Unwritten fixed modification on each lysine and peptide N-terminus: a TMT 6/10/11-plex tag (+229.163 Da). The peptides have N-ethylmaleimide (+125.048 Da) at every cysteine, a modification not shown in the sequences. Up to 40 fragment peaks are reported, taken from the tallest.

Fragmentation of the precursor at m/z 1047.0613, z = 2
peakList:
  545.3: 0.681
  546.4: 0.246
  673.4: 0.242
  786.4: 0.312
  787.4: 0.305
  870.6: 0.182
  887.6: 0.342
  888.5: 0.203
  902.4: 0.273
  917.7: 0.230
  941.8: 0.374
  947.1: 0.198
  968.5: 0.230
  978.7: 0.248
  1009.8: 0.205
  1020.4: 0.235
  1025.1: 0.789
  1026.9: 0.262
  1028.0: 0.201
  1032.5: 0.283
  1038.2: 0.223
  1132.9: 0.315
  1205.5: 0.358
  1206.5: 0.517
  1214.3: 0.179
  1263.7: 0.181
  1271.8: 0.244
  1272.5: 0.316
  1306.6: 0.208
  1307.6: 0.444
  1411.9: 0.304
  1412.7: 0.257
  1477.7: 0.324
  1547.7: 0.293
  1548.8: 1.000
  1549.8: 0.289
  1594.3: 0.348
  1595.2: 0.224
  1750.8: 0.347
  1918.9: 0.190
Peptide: LSDAGITPLFLTSQ[+0.9840]EDR (0.60)
Identified fragments: 545.3 = b(3)+, 546.4 = b(3)+ M+1, 673.4 = b(5)+, 786.4 = b(6)+, 887.6 = b(7)+, 888.5 = b(7)+ M+1, 1038.2 = p-H2O++, 1206.5 = y(10)+, 1307.6 = y(11)+, 1477.7 = y(13)+, 1548.8 = y(14)+, 1549.8 = y(14)+ M+1, 1750.8 = y(16)+, 1918.9 = b(16)+

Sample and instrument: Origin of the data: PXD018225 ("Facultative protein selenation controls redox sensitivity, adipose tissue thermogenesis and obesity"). Sample organism: Mus musculus. The proteins underwent trypsin digestion. Setup: LTQ Orbitrap Velos, CID. The fragment scans are low resolution (about ±0.5 m/z).